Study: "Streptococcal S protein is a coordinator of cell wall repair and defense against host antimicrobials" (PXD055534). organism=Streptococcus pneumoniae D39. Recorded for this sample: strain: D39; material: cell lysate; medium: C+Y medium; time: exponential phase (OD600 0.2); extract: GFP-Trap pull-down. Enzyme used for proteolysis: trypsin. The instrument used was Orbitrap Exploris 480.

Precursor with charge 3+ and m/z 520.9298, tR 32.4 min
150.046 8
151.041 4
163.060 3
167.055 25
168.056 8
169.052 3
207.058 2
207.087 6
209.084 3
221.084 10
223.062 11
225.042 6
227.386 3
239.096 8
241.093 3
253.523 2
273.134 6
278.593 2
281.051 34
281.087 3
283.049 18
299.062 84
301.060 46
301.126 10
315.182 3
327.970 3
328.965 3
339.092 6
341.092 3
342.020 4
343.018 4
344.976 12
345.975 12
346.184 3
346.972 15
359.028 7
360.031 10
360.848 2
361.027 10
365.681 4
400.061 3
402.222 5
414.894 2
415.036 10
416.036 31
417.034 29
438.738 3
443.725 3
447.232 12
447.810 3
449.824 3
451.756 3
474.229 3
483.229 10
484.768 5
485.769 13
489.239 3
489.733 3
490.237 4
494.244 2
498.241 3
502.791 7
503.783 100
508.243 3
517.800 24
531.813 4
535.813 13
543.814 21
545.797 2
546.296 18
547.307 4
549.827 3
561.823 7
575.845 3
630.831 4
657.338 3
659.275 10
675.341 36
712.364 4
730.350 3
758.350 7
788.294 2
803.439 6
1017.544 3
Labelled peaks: a2 = 273.134 | b2 = 301.126 | y3 = 346.184 | y7^2 = 402.222 | b7^2 = 443.725 | y4 = 447.232 | y8^2 = 451.756 | b8^2 = 508.243 | y5 = 546.296 | y11^2 = 630.831 | y6-H2O = 657.338 | b5 = 659.275 | y6 = 675.341 | y12^2 = 712.364 | a6 = 730.350 | b6 = 758.350 | y7 = 803.439 | y9 = 1017.544
Best candidate: HYKDDVKEVTNGR - very high, 99%
Mods: none; Molecular formula: C66H105N21O23; Precursor error: -1.1 ppm; Cleavages seen: 9 of 12; Protein match: Translation initiation factor IF-2 (infB, Q04LW0); Protein positions: 890-902; Organism: Streptococcus pneumoniae